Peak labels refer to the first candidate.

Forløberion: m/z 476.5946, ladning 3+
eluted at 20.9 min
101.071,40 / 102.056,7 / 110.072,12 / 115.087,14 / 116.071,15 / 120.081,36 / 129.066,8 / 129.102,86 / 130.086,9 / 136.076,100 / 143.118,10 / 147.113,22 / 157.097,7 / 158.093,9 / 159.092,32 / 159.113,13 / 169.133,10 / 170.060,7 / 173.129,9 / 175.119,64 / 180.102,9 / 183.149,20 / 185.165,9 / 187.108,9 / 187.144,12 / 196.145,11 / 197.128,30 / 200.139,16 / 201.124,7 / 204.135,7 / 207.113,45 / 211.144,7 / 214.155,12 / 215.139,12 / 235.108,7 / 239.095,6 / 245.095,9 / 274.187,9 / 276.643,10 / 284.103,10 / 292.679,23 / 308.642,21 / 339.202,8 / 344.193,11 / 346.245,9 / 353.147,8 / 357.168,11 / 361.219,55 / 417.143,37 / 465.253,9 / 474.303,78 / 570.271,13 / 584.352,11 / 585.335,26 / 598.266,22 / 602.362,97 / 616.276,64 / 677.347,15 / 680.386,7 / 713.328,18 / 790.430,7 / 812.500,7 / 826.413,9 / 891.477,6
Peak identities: 175.12 y1+ | 274.19 y2+ | 361.22 y3+ | 474.30 y4+ | 602.36 y5+ | 812.50 y7+ | 200.14 b2+ | 616.28 b6+ | 308.64 b6++ | 713.33 b7+ | 357.17 b7++ | 826.41 b8+ | 158.09 y1-NH3+ | 344.19 y3-NH3+ | 584.35 y5-H2O+ | 585.34 y5-NH3+ | 292.68 y5-H2O++ | 598.27 b6-H2O+ | 159.11 internal SV-CO | 173.13 internal IS-CO | 183.15 internal PL-CO | 187.11 internal SV | 201.12 internal IS | 211.14 internal PL | 245.10 internal PM[Oxidation] | 339.20 internal PLQ | 417.14 internal PM[Oxidation]GD | 101.07 imm. Q
Rank 1: KAPM[Oxidation]GDPLQISVR - almost certain
Modified residues: oxidation on M4 | Molecular formula: C61H106N18O19S | Calculated mass: 1426.7602 Da | Share of listed intensity explained: 53% | Backbone bonds with an ion: 8 of 12 | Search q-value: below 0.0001 | Observed mass: 1426.762 Da | Order not fixed by the main ion series: K1-A2, P3-D6

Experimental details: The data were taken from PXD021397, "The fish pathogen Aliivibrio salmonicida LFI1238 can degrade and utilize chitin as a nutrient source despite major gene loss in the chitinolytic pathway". Organism of origin: Aliivibrio salmonicida LFI1238. Experimental condition: strain: LFI1238; medium: minimal medium with 1% beta-chitin as sole carbon source; time: mid-exponential phase. The enzyme used for digestion was trypsin. Instrument: Q Exactive; fragmentation: HCD.